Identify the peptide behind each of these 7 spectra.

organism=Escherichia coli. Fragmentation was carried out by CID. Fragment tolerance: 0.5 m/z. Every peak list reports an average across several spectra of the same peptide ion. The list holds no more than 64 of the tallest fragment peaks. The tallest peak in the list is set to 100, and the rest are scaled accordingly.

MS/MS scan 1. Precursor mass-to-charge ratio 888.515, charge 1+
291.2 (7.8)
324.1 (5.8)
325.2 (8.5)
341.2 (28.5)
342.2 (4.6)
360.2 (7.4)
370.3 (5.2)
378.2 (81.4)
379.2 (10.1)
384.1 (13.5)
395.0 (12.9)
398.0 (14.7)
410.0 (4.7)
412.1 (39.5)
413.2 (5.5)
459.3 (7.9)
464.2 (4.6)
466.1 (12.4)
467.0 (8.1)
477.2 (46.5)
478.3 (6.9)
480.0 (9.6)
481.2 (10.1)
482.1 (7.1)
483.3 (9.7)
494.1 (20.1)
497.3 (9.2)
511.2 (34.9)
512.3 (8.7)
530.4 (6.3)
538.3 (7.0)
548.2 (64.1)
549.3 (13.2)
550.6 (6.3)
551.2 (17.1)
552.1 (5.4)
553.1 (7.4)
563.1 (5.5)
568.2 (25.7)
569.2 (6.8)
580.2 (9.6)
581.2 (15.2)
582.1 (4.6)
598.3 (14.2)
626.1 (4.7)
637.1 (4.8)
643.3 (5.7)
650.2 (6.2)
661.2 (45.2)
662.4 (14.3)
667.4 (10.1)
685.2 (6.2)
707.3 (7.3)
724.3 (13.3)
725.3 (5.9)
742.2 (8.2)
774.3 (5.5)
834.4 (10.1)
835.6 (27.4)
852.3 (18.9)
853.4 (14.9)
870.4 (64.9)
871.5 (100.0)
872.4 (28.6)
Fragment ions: 378.2: y4 | 477.2: y5 | 548.2: y6 | 661.2: y7 | 341.2: b3 | 412.1: b4 | 511.2: b5 | 598.3: b6 | 742.2: b8 | 580.2: b6-H2O | 667.4: b7-H2O | 724.3: b8-H2O | 384.1: a4 | 483.3: a5 | 870.4: parent-H2O | 871.5: parent-NH3 | 379.2: y4 iso1 | 413.2: b4 iso1 | 478.3: y5 iso1 | 512.3: b5 iso1 | 549.3: y6 iso1 | 725.3: b8-H2O iso1
Best candidate: NIIAVSSGK 99%
Backbone bonds with an ion: 6 of 8 | From protein: Iron-sulfur cluster carrier protein (mrp, P0AF08) | Organism: Escherichia coli | Stretches of unproven order: N1-I2, S7-G8

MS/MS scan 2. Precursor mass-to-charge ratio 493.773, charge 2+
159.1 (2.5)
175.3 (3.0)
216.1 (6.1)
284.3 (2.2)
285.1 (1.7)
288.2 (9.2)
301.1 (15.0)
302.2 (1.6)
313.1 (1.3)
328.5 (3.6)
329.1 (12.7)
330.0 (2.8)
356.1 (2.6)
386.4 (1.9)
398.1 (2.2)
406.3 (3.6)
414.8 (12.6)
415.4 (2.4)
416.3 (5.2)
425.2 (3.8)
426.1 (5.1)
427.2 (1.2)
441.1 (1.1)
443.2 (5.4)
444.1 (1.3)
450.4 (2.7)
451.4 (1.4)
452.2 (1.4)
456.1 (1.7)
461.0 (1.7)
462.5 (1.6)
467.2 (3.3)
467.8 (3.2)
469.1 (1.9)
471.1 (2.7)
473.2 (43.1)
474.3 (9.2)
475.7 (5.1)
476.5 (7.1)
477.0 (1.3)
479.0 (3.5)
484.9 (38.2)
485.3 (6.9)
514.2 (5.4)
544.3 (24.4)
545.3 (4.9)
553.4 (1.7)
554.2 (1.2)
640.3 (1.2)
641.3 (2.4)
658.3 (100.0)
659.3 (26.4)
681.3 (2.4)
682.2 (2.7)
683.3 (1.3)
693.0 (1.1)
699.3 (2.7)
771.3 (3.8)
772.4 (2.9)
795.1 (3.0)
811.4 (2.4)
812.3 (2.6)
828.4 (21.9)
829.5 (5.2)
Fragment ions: 288.2: y2 | 416.3: y3 | 473.2: y4 | 544.3: y5 | 658.3: y6 | 771.3: y7 | 828.4: y8 | 414.8: y8++ | 159.1: b2 | 216.1: b3 | 329.1: b4 | 443.2: b5 | 514.2: b6 | 699.3: b8 | 812.3: b9 | 641.3: y6-NH3 | 811.4: y8-NH3 | 425.2: b5-H2O | 426.1: b5-NH3 | 681.3: b8-H2O | 682.2: b8-NH3 | 301.1: a4 | 484.9: parent-H2O++ | 427.2: b5-NH3 iso1 | 444.1: b5 iso1 | 474.3: y4 iso1 | 545.3: y5 iso1 | 659.3: y6 iso1 | 683.3: b8-NH3 iso1 | 829.5: y8 iso1
Best candidate: SAGINAGQLR 99%
Backbone bonds with an ion: 8 of 9 | From protein: Chaperone protein ClpB (clpB, P63284) | Organism: Escherichia coli | Stretches of unproven order: S1-A2

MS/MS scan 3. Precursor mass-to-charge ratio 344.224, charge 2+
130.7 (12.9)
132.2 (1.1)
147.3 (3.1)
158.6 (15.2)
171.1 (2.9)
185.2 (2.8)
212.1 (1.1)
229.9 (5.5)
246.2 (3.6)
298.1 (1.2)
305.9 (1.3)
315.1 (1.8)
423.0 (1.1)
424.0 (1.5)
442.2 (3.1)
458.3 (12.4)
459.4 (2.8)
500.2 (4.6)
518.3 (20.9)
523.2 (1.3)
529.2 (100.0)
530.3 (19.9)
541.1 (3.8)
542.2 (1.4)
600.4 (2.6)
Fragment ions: 147.3: y1 | 246.2: y2 | 458.3: y4 | 529.2: y5 | 600.4: y6 | 442.2: b5 | 541.1: b6 | 459.4: y4 iso1 | 530.3: y5 iso1 | 542.2: b6 iso1
Best candidate: SAALVVK 98%
Backbone bonds with an ion: 5 of 6 | From protein: UDP-3-O-(3-hydroxymyristoyl)glucosamine N-acyltransferase (lpxD, P21645) | Organism: Escherichia coli | Stretches of unproven order: L4-V5

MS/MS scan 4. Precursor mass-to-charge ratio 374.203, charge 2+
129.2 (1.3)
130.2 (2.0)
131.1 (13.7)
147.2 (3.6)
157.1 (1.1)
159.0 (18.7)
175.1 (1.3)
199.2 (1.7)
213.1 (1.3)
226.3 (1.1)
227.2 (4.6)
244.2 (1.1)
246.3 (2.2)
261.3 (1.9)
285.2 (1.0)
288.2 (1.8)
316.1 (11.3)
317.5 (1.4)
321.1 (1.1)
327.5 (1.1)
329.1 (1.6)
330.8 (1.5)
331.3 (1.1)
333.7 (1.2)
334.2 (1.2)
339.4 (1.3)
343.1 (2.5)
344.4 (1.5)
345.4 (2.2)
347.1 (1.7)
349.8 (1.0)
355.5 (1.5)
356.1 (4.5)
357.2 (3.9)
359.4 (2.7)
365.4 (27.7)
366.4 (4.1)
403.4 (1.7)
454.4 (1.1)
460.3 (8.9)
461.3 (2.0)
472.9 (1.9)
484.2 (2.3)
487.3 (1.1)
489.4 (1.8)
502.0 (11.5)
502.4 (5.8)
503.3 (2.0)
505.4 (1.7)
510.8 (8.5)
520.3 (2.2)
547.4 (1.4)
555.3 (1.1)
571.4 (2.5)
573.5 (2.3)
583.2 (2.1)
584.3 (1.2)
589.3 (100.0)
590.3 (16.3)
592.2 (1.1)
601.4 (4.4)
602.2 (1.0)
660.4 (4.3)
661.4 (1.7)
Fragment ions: 147.2: y1 | 502.4: y5 | 589.3: y6 | 660.4: y7 | 159.0: b2 | 246.3: b3 | 345.4: b4 | 601.4: b7 | 571.4: y6-H2O | 131.1: a2 | 365.4: parent-H2O++ | 503.3: y5 iso1 | 590.3: y6 iso1 | 661.4: y7 iso1
Best candidate: SASVGAQK 99%
Backbone bonds with an ion: 5 of 7 | From protein: Alpha-xylosidase (yicI, P31434) | Organism: Escherichia coli | Stretches of unproven order: G5-Q7

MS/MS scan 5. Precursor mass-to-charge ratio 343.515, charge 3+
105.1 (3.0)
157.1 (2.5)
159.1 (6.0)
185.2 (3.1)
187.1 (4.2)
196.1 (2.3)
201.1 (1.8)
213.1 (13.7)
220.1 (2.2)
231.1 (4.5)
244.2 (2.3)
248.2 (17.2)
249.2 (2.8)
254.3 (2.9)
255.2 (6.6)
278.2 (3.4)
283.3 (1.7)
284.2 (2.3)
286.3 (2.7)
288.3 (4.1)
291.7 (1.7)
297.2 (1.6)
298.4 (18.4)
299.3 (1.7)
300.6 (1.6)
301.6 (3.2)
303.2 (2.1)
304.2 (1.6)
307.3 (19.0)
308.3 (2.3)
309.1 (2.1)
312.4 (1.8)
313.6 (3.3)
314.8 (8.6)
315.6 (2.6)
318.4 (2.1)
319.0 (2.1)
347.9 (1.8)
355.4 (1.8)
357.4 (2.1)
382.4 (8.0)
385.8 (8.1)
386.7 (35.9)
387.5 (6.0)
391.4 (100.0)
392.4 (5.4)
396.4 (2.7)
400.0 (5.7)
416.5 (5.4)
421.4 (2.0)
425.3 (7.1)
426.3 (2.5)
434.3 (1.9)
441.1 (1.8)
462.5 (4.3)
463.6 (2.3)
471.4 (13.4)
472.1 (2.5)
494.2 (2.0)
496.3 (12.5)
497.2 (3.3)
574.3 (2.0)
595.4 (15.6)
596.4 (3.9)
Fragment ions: 288.3: y2 | 425.3: y3 | 213.1: y3++ | 496.3: y4 | 595.4: y5 | 298.4: y5++ | 391.4: y7++ | 471.4: y8++ | 314.8: y8+++ | 248.2: b2 | 157.1: y1-H2O | 382.4: y7-H2O++ | 220.1: a2 | 426.3: y3 iso1 | 497.2: y4 iso1 | 596.4: y5 iso1
Best candidate: SC(+57.02)SVVAHIR 99%
Backbone bonds with an ion: 6 of 8 | From protein: Putative glutamine amidotransferase YafJ (yafJ, Q47147) | Organism: Escherichia coli | Stretches of unproven order: S3-V4, I8-R9

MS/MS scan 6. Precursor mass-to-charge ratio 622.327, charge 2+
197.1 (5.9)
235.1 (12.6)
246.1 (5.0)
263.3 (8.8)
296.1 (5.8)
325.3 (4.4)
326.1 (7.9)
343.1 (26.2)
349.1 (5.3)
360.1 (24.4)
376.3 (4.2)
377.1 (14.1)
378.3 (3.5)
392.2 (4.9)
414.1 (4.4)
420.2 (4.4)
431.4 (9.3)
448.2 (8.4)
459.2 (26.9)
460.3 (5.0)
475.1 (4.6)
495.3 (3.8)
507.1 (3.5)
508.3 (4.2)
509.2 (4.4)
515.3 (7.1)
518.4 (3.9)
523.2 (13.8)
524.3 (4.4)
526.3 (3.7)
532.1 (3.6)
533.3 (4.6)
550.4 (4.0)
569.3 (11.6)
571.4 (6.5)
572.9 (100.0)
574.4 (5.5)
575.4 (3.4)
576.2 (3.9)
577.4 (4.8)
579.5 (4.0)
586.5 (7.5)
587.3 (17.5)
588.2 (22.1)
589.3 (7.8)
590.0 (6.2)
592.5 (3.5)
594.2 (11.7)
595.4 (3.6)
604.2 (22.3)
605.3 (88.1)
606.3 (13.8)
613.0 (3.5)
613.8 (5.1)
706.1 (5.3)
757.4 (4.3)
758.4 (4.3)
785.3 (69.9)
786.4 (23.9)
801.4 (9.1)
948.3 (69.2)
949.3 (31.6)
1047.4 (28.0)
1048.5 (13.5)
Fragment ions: 246.1: y2 | 360.1: y3 | 785.3: y6 | 948.3: y7 | 1047.4: y8 | 572.9: y9++ | 197.1: b2 | 296.1: b3 | 343.1: y3-NH3 | 604.2: b5-H2O | 594.2: a5 | 459.2: y4 or b4 | 786.4: y6 iso1 | 949.3: y7 iso1 | 1048.5: y8 iso1
Best candidate: VPVYYYVNAR 99%
Backbone bonds with an ion: 6 of 9 | From protein: Periplasmic oligopeptide-binding protein OppA (oppA, P23843) | Organism: Escherichia coli | Stretches of unproven order: Y5-V7, A9-R10

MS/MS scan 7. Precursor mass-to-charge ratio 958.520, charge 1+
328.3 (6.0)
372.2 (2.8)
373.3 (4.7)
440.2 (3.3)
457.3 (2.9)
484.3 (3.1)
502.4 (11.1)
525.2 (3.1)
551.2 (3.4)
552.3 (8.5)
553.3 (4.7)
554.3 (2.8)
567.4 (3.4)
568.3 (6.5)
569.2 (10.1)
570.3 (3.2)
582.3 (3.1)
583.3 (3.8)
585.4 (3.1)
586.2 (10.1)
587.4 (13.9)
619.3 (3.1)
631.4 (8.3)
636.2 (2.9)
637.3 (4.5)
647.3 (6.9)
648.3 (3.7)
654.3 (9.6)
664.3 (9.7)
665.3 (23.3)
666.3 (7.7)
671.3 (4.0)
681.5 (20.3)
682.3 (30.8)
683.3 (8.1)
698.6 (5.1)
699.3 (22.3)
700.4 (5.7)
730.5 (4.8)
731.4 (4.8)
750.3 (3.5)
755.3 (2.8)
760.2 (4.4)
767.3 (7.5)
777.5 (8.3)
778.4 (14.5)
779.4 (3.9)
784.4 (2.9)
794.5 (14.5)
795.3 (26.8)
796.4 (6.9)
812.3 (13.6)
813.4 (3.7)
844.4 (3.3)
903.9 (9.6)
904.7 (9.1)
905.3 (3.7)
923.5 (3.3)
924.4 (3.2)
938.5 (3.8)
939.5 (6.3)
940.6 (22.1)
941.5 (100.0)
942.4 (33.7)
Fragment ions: 502.4: y4 | 631.4: y5 | 586.2: b5 | 699.3: b6 | 812.3: b7 | 682.3: b6-NH3 | 794.5: b7-H2O | 940.6: parent-H2O | 941.5: parent-NH3 | 683.3: b6-NH3 iso1 | 700.4: b6 iso1 | 813.4: b7 iso1
Best candidate: NNVEELLK 99%
Backbone bonds with an ion: 5 of 7 | From protein: Penicillin-binding protein activator LpoA (lpoA, P45464) | Organism: Escherichia coli | Stretches of unproven order: N1-V3